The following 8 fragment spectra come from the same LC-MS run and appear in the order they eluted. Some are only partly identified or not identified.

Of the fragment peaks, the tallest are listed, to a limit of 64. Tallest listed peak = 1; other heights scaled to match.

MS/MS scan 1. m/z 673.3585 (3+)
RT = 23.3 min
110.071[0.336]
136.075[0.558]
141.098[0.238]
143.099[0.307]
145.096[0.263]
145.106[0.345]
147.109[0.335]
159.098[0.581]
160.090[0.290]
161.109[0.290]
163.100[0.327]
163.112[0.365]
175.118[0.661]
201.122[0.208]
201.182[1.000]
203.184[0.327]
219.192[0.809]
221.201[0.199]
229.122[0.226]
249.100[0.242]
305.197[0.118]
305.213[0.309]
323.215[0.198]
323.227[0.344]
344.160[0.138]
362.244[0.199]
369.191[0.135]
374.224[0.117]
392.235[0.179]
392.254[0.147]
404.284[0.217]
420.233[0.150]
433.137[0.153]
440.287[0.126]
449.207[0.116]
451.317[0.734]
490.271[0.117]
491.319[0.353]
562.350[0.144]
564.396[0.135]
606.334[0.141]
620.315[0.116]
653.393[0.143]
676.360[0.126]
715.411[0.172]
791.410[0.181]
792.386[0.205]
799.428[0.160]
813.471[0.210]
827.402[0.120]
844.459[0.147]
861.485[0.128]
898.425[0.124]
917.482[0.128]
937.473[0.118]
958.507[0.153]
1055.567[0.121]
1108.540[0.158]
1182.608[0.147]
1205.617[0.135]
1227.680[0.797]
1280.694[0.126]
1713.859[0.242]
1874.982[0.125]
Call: (+304.21)-GQADDIRNEANELLR
Estimated confidence: toss-up
Explained peaks:
110.071[0.336] = none
136.075[0.558] = none
141.098[0.238] = none
143.099[0.307] = none
145.096[0.263] = none
145.106[0.345] = none
147.109[0.335] = none
159.098[0.581] = none
160.090[0.290] = none
161.109[0.290] = none
163.100[0.327] = none
163.112[0.365] = none
175.118[0.661] = y1
201.122[0.208] = none
201.182[1.000] = none
203.184[0.327] = none
219.192[0.809] = none
221.201[0.199] = none
229.122[0.226] = none
249.100[0.242] = none
305.197[0.118] = none
305.213[0.309] = intact tag
323.215[0.198] = none
323.227[0.344] = none
344.160[0.138] = none
362.244[0.199] = none
369.191[0.135] = none
374.224[0.117] = none
392.235[0.179] = none
392.254[0.147] = none
404.284[0.217] = none
420.233[0.150] = none
433.137[0.153] = none
440.287[0.126] = none
449.207[0.116] = none
451.317[0.734] = none
490.271[0.117] = none
491.319[0.353] = none
562.350[0.144] = none
564.396[0.135] = none
606.334[0.141] = none
620.315[0.116] = none
653.393[0.143] = none
676.360[0.126] = b4
715.411[0.172] = y6
791.410[0.181] = none
792.386[0.205] = none
799.428[0.160] = none
813.471[0.210] = none
827.402[0.120] = none
844.459[0.147] = y7
861.485[0.128] = none
898.425[0.124] = none
917.482[0.128] = none
937.473[0.118] = none
958.507[0.153] = y8
1055.567[0.121] = none
1108.540[0.158] = none
1182.608[0.147] = none
1205.617[0.135] = none
1227.680[0.797] = y10
1280.694[0.126] = none
1713.859[0.242] = b13-NH3
1874.982[0.125] = none

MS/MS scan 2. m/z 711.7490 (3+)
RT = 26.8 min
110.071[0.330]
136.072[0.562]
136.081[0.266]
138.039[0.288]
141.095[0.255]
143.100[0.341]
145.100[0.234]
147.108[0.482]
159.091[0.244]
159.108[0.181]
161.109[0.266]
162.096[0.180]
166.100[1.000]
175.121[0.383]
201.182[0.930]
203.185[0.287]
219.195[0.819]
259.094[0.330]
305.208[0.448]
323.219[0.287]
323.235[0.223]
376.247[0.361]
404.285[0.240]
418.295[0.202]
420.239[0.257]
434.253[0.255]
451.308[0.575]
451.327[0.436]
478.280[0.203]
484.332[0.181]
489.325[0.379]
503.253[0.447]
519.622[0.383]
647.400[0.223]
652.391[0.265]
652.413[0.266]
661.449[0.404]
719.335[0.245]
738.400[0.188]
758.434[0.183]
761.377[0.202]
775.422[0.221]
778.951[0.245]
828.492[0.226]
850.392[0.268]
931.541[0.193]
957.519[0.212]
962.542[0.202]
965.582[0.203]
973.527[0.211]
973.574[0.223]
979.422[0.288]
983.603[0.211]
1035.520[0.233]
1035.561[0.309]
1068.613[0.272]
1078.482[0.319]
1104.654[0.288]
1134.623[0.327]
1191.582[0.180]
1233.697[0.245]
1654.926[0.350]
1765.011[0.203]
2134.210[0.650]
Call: (+304.21)-ALSPARALSPARAHSPAR
Estimated confidence: likely
Explained peaks:
110.071[0.330] = H immonium
136.072[0.562] = none
136.081[0.266] = none
138.039[0.288] = none
141.095[0.255] = none
143.100[0.341] = none
145.100[0.234] = none
147.108[0.482] = none
159.091[0.244] = none
159.108[0.181] = none
161.109[0.266] = none
162.096[0.180] = none
166.100[1.000] = none
175.121[0.383] = y1
201.182[0.930] = none
203.185[0.287] = none
219.195[0.819] = none
259.094[0.330] = none
305.208[0.448] = none
323.219[0.287] = none
323.235[0.223] = none
376.247[0.361] = b1
404.285[0.240] = none
418.295[0.202] = none
420.239[0.257] = none
434.253[0.255] = none
451.308[0.575] = none
451.327[0.436] = none
478.280[0.203] = none
484.332[0.181] = none
489.325[0.379] = none
503.253[0.447] = none
519.622[0.383] = none
647.400[0.223] = none
652.391[0.265] = none
652.413[0.266] = none
661.449[0.404] = none
719.335[0.245] = none
738.400[0.188] = none
758.434[0.183] = none
761.377[0.202] = none
775.422[0.221] = none
778.951[0.245] = none
828.492[0.226] = none
850.392[0.268] = none
931.541[0.193] = none
957.519[0.212] = none
962.542[0.202] = y9
965.582[0.203] = none
973.527[0.211] = none
973.574[0.223] = none
979.422[0.288] = none
983.603[0.211] = none
1035.520[0.233] = none
1035.561[0.309] = none
1068.613[0.272] = none
1078.482[0.319] = none
1104.654[0.288] = none
1134.623[0.327] = none
1191.582[0.180] = none
1233.697[0.245] = y12
1654.926[0.350] = none
1765.011[0.203] = none
2134.210[0.650] = none

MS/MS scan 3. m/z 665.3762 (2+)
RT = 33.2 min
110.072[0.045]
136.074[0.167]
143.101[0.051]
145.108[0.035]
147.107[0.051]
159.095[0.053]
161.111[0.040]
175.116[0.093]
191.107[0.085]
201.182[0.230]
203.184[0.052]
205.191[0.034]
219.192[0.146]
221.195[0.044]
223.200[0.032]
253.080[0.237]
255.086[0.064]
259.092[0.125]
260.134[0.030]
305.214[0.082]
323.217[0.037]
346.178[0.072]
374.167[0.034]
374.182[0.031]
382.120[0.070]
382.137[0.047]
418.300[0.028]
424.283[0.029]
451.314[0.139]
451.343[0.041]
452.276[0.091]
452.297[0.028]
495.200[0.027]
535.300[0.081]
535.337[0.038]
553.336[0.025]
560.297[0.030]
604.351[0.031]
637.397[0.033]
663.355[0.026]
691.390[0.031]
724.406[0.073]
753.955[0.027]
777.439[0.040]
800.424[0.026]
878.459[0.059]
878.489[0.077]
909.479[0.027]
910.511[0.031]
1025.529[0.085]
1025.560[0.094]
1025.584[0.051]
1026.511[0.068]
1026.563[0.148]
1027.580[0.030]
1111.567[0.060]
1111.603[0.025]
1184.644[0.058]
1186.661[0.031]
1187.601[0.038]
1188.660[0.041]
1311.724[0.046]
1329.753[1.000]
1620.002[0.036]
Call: (+304.21)-FTLENFVR
Estimated confidence: long shot
Explained peaks:
110.072[0.045] = none
136.074[0.167] = none
143.101[0.051] = none
145.108[0.035] = none
147.107[0.051] = none
159.095[0.053] = none
161.111[0.040] = none
175.116[0.093] = y1
191.107[0.085] = none
201.182[0.230] = none
203.184[0.052] = none
205.191[0.034] = none
219.192[0.146] = none
221.195[0.044] = none
223.200[0.032] = none
253.080[0.237] = none
255.086[0.064] = none
259.092[0.125] = none
260.134[0.030] = none
305.214[0.082] = none
323.217[0.037] = none
346.178[0.072] = none
374.167[0.034] = none
374.182[0.031] = none
382.120[0.070] = none
382.137[0.047] = none
418.300[0.028] = none
424.283[0.029] = a1
451.314[0.139] = none
451.343[0.041] = none
452.276[0.091] = b1
452.297[0.028] = none
495.200[0.027] = none
535.300[0.081] = y4
535.337[0.038] = none
553.336[0.025] = b2
560.297[0.030] = none
604.351[0.031] = none
637.397[0.033] = none
663.355[0.026] = none
691.390[0.031] = none
724.406[0.073] = none
753.955[0.027] = none
777.439[0.040] = y6
800.424[0.026] = none
878.459[0.059] = y7
878.489[0.077] = none
909.479[0.027] = none
910.511[0.031] = none
1025.529[0.085] = none
1025.560[0.094] = none
1025.584[0.051] = none
1026.511[0.068] = none
1026.563[0.148] = none
1027.580[0.030] = none
1111.567[0.060] = none
1111.603[0.025] = none
1184.644[0.058] = none
1186.661[0.031] = none
1187.601[0.038] = none
1188.660[0.041] = none
1311.724[0.046] = none
1329.753[1.000] = none
1620.002[0.036] = none

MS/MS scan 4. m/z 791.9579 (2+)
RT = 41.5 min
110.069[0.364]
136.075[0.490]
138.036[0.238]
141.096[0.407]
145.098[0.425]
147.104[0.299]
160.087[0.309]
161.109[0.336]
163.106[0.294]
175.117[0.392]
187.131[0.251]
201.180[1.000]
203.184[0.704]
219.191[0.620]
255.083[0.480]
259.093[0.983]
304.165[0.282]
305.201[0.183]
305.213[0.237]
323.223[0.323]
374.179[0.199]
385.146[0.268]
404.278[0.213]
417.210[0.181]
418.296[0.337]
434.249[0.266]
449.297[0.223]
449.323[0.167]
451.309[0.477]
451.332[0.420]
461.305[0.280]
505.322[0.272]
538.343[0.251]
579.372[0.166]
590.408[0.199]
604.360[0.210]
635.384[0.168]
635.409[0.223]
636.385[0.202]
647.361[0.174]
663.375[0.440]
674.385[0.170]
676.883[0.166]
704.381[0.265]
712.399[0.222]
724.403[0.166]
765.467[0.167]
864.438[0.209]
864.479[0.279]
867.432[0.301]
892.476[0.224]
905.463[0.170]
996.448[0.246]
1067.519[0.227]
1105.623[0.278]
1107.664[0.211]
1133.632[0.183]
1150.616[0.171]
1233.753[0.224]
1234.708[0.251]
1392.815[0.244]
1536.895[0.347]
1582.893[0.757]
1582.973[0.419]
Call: unidentified

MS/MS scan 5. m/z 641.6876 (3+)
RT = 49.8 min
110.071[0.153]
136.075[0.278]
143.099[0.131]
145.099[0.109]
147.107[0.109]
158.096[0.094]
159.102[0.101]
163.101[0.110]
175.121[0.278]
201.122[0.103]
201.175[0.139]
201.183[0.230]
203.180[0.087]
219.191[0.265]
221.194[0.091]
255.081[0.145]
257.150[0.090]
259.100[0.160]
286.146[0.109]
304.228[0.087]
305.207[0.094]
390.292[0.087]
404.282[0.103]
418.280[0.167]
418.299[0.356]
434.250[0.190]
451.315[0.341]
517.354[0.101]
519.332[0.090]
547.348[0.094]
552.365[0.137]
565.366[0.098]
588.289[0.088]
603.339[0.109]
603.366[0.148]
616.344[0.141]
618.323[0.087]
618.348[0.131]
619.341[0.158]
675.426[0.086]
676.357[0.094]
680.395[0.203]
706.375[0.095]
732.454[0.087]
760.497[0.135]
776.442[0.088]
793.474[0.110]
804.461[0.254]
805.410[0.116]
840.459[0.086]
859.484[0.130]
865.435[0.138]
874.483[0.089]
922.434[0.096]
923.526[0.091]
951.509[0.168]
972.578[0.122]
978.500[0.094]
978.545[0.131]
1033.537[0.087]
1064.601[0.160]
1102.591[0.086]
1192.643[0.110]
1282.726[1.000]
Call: (+304.21)-EIQEFIQLPQAFR
Estimated confidence: likely
Explained peaks:
110.071[0.153] = none
136.075[0.278] = none
143.099[0.131] = none
145.099[0.109] = none
147.107[0.109] = none
158.096[0.094] = y1-NH3
159.102[0.101] = none
163.101[0.110] = none
175.121[0.278] = y1
201.122[0.103] = none
201.175[0.139] = none
201.183[0.230] = none
203.180[0.087] = none
219.191[0.265] = none
221.194[0.091] = none
255.081[0.145] = none
257.150[0.090] = none
259.100[0.160] = none
286.146[0.109] = none
304.228[0.087] = none
305.207[0.094] = none
390.292[0.087] = none
404.282[0.103] = none
418.280[0.167] = none
418.299[0.356] = none
434.250[0.190] = b1
451.315[0.341] = none
517.354[0.101] = none
519.332[0.090] = none
547.348[0.094] = b2
552.365[0.137] = none
565.366[0.098] = none
588.289[0.088] = none
603.339[0.109] = none
603.366[0.148] = none
616.344[0.141] = y10-NH3++
618.323[0.087] = none
618.348[0.131] = y5
619.341[0.158] = none
675.426[0.086] = none
676.357[0.094] = none
680.395[0.203] = none
706.375[0.095] = none
732.454[0.087] = none
760.497[0.135] = none
776.442[0.088] = none
793.474[0.110] = none
804.461[0.254] = b4
805.410[0.116] = none
840.459[0.086] = none
859.484[0.130] = y7
865.435[0.138] = none
874.483[0.089] = none
922.434[0.096] = none
923.526[0.091] = a5
951.509[0.168] = b5
972.578[0.122] = y8
978.500[0.094] = none
978.545[0.131] = none
1033.537[0.087] = none
1064.601[0.160] = b6
1102.591[0.086] = y9-NH3
1192.643[0.110] = b7
1282.726[1.000] = none

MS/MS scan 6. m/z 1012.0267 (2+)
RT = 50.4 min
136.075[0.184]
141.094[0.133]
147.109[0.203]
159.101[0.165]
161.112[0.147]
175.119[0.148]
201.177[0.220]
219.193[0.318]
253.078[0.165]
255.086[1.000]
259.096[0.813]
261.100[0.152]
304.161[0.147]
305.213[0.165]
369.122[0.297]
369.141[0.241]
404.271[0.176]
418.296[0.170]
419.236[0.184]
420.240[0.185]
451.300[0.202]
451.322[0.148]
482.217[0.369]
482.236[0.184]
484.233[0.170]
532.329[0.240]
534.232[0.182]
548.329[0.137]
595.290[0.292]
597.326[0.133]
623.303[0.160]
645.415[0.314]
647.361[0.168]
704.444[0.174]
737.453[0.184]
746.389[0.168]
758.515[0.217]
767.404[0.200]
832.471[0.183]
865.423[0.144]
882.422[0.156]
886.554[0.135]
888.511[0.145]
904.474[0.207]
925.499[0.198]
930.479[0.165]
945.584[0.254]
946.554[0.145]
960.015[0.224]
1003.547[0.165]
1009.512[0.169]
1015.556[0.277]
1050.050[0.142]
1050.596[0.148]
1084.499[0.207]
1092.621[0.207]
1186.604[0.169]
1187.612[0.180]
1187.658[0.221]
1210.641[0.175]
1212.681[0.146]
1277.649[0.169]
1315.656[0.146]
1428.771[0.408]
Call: no peptide assigned

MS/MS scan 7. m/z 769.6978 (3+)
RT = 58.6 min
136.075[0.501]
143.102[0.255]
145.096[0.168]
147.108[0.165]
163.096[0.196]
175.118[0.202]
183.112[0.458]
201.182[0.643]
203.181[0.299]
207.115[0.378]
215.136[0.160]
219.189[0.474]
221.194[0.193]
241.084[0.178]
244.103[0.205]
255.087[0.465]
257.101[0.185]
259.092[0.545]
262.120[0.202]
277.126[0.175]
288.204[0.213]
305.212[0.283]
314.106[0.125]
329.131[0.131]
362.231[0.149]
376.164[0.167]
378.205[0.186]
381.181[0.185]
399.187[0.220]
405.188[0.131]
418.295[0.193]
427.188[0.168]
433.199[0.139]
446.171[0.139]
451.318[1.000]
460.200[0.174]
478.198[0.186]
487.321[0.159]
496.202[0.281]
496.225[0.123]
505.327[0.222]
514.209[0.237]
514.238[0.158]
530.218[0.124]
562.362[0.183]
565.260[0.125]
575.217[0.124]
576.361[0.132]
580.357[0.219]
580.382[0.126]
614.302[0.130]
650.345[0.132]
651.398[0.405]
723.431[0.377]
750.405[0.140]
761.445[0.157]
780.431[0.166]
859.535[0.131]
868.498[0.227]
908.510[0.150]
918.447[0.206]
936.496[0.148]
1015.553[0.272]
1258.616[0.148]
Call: unidentified

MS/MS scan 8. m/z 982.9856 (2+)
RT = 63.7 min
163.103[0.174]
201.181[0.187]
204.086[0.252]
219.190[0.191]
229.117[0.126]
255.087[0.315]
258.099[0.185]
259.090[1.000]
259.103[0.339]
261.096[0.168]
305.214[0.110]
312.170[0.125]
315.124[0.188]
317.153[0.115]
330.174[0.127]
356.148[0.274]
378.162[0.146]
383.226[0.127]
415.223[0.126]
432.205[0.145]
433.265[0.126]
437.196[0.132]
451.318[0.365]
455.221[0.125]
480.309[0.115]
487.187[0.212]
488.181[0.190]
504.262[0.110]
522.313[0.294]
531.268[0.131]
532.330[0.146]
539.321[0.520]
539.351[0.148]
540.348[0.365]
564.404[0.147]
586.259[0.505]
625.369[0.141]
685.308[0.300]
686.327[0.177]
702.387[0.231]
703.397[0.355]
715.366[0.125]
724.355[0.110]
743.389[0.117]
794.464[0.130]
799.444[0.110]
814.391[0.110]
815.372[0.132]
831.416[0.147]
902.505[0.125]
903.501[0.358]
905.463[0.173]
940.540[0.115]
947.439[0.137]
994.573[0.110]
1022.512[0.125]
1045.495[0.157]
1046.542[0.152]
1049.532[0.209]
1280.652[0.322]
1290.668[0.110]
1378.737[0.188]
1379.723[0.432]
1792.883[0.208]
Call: none found

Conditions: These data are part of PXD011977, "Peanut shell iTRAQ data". The sample was sourced from Arachis hypogaea. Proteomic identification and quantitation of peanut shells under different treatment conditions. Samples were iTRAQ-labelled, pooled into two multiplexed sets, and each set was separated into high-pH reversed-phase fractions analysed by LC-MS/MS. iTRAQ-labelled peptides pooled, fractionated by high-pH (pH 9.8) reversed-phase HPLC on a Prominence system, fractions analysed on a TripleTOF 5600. Experimental condition: run type: fraction series; material: shell; extract: high-pH reversed-phase peptide fraction; itraq channels: mixed treatment conditions. Digestion: trypsin. Instrument used: TripleTOF 5600.